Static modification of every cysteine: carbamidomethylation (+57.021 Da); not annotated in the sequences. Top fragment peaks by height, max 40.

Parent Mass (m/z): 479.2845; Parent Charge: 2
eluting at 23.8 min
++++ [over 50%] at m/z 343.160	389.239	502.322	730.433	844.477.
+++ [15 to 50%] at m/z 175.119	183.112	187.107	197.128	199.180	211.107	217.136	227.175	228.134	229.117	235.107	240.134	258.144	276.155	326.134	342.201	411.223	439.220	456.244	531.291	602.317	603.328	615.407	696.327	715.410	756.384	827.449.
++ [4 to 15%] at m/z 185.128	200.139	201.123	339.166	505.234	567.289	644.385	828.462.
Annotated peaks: {"276.155": "y2", "389.239": "y3", "502.322": "y4", "615.407": "y5", "730.433": "y6", "844.477": "y7", "228.134": "b2", "343.160": "b3", "456.244": "b4", "258.144": "y2-H2O", "827.449": "y7-NH3", "211.107": "b2-NH3", "326.134": "b3-NH3", "439.220": "b4-NH3", "200.139": "a2", "199.180": "int LL-CO", "201.123": "int DL-CO", "227.175": "int LL", "229.117": "int DL", "342.201": "int DLL"}
Sequences that fit: {"LNDLLIEK": "99%"}
Modified residues: none; Molecular formula: C43H76N10O14; Calculated monoisotopic mass: 956.5542 Da; Share of listed intensity explained: 64%; Backbone bonds with an ion: 6 of 7; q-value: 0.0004; Precursor neutral mass: 956.554 Da; Residues whose order the peaks leave open: E7-K8

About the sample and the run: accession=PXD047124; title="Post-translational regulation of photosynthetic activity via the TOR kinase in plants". Taxon: Nicotiana benthamiana. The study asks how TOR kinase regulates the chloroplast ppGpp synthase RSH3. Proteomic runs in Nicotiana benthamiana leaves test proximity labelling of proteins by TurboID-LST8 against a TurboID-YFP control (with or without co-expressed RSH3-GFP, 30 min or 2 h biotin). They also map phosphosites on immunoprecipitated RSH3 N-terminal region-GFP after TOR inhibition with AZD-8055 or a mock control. Recorded for this sample: material: leaf; treatment: biotin labelling; time: 2 h; extract: streptavidin enrichment of biotinylated proteins. Proteins were proteolysed with trypsin. Instrument = Q Exactive; fragmentation = HCD.